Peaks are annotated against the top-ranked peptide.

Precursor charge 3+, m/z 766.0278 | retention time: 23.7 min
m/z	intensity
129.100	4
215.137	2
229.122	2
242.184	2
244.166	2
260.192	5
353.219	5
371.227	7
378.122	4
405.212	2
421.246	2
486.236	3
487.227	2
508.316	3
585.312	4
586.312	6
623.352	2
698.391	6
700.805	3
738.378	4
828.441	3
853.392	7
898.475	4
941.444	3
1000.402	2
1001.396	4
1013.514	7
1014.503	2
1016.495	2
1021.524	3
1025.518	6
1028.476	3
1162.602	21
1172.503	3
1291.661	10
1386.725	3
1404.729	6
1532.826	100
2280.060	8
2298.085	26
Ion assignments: {"y9": 1013.514, "y6": 698.391, "y5": 585.312, "y8": 898.475, "y4": 486.236, "a2": 215.137, "y7-H2O++": 405.212, "b8": 1000.402}
First choice: EIEEHC[Carbamidomethyl]AMLGLDAELVSHSR, probability 90%
Modified residues: carbamidomethylation on C6
Formula: C95H154N28O34S2
Cleavages seen: 6 of 19
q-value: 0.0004
Order not fixed by the main ion series: E1-M8, L9-L11, A13-E14, S17-R20

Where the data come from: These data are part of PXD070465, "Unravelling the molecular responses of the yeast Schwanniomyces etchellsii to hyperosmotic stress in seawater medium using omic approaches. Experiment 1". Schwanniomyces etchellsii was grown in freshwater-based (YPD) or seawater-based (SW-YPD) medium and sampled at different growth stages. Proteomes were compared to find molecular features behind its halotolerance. Proteins were proteolysed with trypsin. Measured on TripleTOF 6600+.